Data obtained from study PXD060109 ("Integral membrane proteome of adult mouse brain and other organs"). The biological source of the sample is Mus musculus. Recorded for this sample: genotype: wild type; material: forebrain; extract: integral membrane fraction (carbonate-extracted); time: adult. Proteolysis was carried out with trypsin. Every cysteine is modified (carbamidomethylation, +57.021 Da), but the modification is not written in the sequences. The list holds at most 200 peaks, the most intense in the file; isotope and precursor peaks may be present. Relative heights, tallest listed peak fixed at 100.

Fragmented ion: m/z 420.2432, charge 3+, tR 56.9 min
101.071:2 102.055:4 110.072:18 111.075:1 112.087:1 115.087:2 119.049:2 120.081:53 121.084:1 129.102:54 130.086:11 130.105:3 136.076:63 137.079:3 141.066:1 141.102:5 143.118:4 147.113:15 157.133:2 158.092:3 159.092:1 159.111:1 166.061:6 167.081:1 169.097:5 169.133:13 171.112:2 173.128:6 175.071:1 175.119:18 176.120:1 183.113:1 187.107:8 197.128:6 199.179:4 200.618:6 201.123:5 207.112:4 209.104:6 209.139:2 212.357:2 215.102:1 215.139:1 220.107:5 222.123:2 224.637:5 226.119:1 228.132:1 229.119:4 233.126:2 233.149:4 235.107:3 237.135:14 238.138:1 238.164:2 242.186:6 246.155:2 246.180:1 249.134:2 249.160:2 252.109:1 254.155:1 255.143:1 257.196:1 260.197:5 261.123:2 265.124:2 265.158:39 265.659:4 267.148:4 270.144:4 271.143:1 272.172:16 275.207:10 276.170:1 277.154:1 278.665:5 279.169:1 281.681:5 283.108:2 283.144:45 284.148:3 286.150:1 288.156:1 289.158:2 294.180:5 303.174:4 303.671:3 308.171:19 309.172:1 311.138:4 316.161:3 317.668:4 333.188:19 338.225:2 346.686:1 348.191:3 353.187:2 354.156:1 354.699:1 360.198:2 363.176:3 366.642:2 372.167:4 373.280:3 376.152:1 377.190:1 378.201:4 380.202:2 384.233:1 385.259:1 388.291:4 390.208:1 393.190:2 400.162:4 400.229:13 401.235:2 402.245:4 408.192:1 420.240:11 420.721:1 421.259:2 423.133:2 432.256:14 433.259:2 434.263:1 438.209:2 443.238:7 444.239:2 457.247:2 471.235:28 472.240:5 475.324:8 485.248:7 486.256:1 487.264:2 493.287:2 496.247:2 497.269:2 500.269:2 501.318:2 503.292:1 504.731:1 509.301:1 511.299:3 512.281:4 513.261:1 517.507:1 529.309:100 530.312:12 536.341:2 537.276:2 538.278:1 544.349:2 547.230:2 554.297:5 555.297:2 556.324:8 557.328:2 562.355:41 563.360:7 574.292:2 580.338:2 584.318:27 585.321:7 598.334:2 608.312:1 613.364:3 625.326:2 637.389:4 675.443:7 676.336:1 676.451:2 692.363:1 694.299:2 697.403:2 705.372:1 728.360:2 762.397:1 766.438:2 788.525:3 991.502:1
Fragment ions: 102.055 E immonium, 110.072 H immonium, 111.075 H immonium isotope, 129.102 y1-H2O, 130.086 y1-NH3, 130.105 y1-H2O isotope, 136.076 Y immonium, 137.079 Y immonium isotope, 147.113 y1, 238.164 a2, 242.186 y2-H2O, 249.134 b2-NH3, 260.197 y2, 353.187 b6-H2O²⁺, 363.176 b3-NH3, 373.280 y3, 380.202 b3, 420.240 p³⁺, 493.287 b4, 500.269 b8²⁺, 536.341 y4, 637.389 y5, 705.372 b6-H2O, 766.438 y6
Assignment: KHNIETYLIK
Assignment confidence: 0.90
Calculated mass: 1257.7081 Da
Precursor mass error: -0.3 ppm
Matched intensity: 21%
Cleavages seen: 7 of 9
Observed mass: 1257.708 Da
Further peaks fit a co-eluting peptide: FYPVSAR (2+), giving 175.119 y1, 246.155 y2, 311.138 b2, 333.188 y3, 408.192 b3, 432.256 y4, 529.309 y5